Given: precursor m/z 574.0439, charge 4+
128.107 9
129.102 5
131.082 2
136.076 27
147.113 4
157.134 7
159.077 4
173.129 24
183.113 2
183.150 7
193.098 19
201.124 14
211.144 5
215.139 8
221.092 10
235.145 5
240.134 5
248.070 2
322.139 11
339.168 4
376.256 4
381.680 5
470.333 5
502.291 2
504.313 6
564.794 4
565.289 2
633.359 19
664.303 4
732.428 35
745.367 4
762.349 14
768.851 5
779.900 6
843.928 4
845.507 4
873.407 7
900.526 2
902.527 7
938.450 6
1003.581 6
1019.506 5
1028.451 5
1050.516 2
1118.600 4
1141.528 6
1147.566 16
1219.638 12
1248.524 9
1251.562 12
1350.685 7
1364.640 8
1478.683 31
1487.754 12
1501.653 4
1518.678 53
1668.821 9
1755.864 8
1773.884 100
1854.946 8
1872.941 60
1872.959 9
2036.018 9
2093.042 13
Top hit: VTGYVSQAHMTDTGIVEQTKK
Certainty: 0.99
Modified residues: none | Elemental formula: C98H161N27O34S | Taxon: Trichoplusia ni | Precursor neutral mass: 2292.146 Da | Order not fixed by the main ion series: V1-T2, T19-K20
Peak identities: [(1773.884, "y16"), (1872.941, "y17"), (732.428, "y6"), (136.076, "imm. Y"), (173.129, "a2"), (633.359, "y5"), (193.098, "int. GY-CO"), (201.124, "b2"), (2093.042, "y19"), (1487.754, "y13"), (1219.638, "y11"), (322.139, "int. TGY"), (221.092, "int. GY"), (2036.018, "y18"), (1668.821, "y15-H2O"), (1755.864, "y16-H2O"), (1854.946, "y17-H2O"), (1350.685, "y12"), (902.527, "y8"), (779.900, "y14(2+)"), (1003.581, "y9"), (504.313, "y4"), (129.102, "y1-H2O"), (240.134, "b3-H2O"), (147.113, "y1"), (843.928, "y15(2+)"), (1118.600, "y10"), (376.256, "y3"), (845.507, "y7"), (159.077, "int. TG"), (502.291, "y9(2+)"), (183.113, "b2-H2O"), (131.082, "int. TG-CO")]

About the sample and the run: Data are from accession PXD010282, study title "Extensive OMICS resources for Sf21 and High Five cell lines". Organisms in this study: Spodoptera frugiperda and Trichoplusia ni. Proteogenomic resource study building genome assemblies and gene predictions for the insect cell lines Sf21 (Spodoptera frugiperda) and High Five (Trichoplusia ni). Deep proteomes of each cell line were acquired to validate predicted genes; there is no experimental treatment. Sample details: strain: High Five; material: cells; extract: tryptic peptides, high pH reversed-phase prefractionated; method: MaxQuant Andromeda peak list, HCD FTMS. The proteins underwent trypsin digestion. The peak lists were processed by MaxQuant, which moves fragments of known charge to their 1+ m/z.